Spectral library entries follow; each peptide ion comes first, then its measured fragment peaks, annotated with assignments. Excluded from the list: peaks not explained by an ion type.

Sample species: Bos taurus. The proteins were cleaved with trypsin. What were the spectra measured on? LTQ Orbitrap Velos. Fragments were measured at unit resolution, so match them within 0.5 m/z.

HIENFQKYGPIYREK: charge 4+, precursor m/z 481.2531
431.69; 307 <y7++>
494.28; 347 <b4>
513.43; 762 <y8++>
559.49; 1000 <b9++>
577.50; 871 <y9++>
595.37; 850 <y4>
769.43; 201 <b6>
772.10; 167 <y12++>
Certainty: 99%

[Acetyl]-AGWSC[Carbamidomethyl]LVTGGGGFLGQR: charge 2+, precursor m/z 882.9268
360.28; 490 <y3>
473.32; 622 <y4>
474.41; 190 <y4 isotope>
677.40; 243 <y6>
717.39; 426 <b6>
718.27; 243 <b6 isotope>
734.49; 420 <y7>
791.49; 458 <y8>
792.54; 249 <y8 isotope>
816.38; 675 <b7>
848.45; 1000 <y9>
849.56; 677 <y9 isotope>
917.43; 361 <b8>
949.43; 768 <y10>
Certainty: 99%

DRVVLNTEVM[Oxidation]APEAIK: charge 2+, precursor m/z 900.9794
331.31; 81 <y3>
470.27; 107 <b4>
557.36; 381 <y5>
558.28; 79 <y5 isotope>
628.41; 86 <y6>
697.42; 164 <b6>
771.44; 106 <b14++>
775.50; 85 <y7>
780.45; 93 <b7-H2O>
843.65; 1000 <y15++>
856.46; 73 <y8-H2O>
874.48; 150 <y8>
927.49; 355 <b8>
928.59; 126 <b8 isotope>
998.53; 163 <a9>
1026.51; 390 <b9>
1027.49; 145 <b9 isotope>
1173.59; 193 <b10>
1174.57; 70 <b10 isotope>
1216.62; 97 <a11>
1244.56; 525 <b11>
1245.58; 231 <b11 isotope>
1470.70; 99 <b13>
1541.68; 98 <b14>
1654.76; 86 <b15>
1655.77; 69 <b15 isotope>
Certainty: 99%